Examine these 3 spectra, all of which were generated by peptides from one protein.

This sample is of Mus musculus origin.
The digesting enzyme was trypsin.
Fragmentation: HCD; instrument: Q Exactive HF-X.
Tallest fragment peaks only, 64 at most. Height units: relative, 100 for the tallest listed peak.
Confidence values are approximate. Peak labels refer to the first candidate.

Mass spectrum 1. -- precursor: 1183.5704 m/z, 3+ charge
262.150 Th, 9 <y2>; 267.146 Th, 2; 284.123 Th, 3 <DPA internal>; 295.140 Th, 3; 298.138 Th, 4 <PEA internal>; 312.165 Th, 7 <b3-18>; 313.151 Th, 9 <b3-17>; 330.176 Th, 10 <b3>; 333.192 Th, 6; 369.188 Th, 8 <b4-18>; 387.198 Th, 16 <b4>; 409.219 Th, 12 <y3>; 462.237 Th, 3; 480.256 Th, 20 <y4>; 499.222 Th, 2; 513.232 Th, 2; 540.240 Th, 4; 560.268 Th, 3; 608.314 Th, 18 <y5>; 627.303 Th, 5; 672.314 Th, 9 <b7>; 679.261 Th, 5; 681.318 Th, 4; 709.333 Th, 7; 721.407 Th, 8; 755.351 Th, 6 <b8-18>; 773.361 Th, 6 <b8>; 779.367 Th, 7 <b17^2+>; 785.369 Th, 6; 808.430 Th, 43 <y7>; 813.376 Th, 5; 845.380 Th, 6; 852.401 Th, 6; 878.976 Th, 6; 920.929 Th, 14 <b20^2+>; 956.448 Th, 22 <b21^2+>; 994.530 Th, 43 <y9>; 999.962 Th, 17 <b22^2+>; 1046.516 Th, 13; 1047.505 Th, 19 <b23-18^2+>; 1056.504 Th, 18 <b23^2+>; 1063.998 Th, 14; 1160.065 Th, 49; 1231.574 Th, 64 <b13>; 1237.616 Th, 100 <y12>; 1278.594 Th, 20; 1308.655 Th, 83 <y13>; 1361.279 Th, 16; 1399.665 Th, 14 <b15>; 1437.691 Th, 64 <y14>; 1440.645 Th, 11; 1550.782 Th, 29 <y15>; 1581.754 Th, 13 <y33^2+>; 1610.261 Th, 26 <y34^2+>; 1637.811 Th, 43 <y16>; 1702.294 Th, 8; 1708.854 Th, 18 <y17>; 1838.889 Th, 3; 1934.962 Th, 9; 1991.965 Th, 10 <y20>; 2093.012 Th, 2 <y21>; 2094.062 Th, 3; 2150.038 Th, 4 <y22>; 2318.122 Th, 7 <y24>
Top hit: NSKGPGMTGTKGDPAGTGPEASLEAGADSVSLQAFSR
How sure: 99%
Not ruled out: none

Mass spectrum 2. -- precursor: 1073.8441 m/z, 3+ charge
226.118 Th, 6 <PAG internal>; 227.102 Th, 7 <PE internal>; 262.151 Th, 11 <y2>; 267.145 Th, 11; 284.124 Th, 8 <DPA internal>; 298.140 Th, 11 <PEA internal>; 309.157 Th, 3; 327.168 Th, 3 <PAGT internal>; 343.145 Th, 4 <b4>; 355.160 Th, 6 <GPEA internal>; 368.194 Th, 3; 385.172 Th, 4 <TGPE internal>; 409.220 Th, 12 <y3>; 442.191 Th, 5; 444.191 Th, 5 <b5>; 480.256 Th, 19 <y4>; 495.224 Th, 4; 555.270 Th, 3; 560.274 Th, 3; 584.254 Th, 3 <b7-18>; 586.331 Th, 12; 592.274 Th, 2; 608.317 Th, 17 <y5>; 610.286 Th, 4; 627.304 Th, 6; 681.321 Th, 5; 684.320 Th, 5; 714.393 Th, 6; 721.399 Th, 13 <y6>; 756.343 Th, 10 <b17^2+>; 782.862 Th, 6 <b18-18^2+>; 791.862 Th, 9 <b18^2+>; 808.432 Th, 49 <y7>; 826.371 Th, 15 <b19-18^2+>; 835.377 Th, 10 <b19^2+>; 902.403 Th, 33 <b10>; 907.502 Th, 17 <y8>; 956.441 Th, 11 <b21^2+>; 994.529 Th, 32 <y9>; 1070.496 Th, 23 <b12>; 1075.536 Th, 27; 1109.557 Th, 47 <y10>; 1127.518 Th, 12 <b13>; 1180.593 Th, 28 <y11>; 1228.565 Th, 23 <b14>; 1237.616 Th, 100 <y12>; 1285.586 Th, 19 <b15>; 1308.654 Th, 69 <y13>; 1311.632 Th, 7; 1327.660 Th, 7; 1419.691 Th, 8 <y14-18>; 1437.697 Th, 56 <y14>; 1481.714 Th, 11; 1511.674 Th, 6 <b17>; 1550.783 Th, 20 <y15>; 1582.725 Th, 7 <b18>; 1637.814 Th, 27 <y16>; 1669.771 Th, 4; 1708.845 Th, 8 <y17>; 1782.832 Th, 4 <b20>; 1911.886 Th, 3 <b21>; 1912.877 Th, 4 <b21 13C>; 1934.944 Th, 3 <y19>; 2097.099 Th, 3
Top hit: GPGMTGTKGDPAGTGPEASLEAGADSVSLQAFSR
How sure: 99%
Not ruled out: none

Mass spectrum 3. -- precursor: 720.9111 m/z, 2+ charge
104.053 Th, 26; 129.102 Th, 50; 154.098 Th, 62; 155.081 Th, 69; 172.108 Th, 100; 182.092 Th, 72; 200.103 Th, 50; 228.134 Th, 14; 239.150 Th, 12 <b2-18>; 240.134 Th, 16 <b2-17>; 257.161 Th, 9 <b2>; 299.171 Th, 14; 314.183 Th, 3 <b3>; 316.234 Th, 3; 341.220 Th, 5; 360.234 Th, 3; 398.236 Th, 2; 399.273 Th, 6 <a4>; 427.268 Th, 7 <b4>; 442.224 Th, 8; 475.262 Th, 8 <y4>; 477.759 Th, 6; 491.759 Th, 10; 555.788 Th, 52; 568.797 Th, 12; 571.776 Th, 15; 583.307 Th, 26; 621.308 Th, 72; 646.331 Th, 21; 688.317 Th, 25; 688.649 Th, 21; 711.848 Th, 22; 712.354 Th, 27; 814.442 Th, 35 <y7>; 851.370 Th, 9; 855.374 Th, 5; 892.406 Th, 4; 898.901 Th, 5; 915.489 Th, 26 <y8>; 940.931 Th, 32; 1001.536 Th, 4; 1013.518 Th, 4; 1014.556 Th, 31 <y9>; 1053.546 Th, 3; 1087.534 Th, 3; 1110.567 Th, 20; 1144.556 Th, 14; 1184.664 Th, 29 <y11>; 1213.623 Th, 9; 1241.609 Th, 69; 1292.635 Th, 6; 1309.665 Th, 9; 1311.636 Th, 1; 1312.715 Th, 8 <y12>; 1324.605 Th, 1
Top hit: KQGIVTPIEAQTR
How sure: 99%
Not ruled out: none

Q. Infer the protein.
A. RNA-binding protein 10 (Rbm10, Q99KG3).

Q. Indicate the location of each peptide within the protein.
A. NSKGPGMTGTKGDPAGTGPEASLEAGADSVSLQAFSR (461-497), GPGMTGTKGDPAGTGPEASLEAGADSVSLQAFSR (464-497), KQGIVTPIEAQTR (881-893).

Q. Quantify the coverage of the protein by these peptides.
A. They cover 50 of 930 residues (5%).